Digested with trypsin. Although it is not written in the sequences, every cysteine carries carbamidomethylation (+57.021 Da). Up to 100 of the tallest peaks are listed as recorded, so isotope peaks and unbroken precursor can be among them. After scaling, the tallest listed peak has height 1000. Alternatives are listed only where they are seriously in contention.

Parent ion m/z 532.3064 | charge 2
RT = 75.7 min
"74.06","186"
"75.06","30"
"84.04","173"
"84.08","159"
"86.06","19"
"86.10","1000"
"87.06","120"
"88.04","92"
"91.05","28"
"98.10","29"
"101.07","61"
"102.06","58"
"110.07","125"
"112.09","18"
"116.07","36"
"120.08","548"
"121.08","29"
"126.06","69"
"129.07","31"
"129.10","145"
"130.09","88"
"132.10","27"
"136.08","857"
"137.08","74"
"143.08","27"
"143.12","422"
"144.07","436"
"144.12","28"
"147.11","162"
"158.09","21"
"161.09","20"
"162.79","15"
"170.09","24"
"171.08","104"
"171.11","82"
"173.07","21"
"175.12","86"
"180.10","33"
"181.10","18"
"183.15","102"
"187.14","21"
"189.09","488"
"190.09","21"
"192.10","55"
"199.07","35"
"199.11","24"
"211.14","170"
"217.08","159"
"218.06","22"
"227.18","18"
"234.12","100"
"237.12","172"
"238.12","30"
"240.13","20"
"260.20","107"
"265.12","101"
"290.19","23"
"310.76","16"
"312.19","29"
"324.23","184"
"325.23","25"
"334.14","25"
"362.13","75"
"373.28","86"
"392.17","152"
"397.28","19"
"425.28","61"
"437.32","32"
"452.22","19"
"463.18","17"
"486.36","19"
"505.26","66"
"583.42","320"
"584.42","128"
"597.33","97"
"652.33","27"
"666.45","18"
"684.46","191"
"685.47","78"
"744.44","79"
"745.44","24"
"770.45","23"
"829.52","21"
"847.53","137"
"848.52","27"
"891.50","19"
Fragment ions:
m/z 147.11: y1 +K
m/z 260.20: y2 +L
m/z 373.28: y3 +L
m/z 486.36: y4 +L
m/z 583.42: y5 +P
m/z 684.46: y6 +T
m/z 847.53: y7 +Y
m/z 217.08: b2 +DT
m/z 129.10: y1-H2O
m/z 130.09: y1-NH3
m/z 666.45: y6-H2O
m/z 829.52: y7-H2O
m/z 199.07: b2-H2O
m/z 362.13: b3-H2O
m/z 463.18: b4-H2O
m/z 88.04: a1
m/z 189.09: a2
m/z 171.11: int. TP-CO
m/z 181.10: int. TP-H2O
m/z 183.15: int. PL-CO
m/z 199.11: int. TP
m/z 211.14: int. PL
m/z 227.18: int. LL
m/z 237.12: int. TY-CO
m/z 265.12: int. TY
m/z 312.19: int. TPL
m/z 324.23: int. PLL
m/z 425.28: int. TPLL
m/z 437.32: int. PLLL
m/z 74.06: imm(T)
m/z 84.08: imm(K-NH3)
m/z 86.10: imm(L/I)
m/z 136.08: imm(Y)
m/z 137.08: imm(Y) M+1
m/z 190.09: a2 M+1
m/z 238.12: int. TY-CO M+1
m/z 325.23: int. PLL M+1
m/z 584.42: y5 M+1
m/z 685.47: y6 M+1
Candidates, best first: {"DTYTPLLLK": "secure, 99%"}
PTMs: none; Calculated mass: 1062.5961 Da; Share of listed intensity explained: 62%; Backbone bonds with an ion: 7 of 8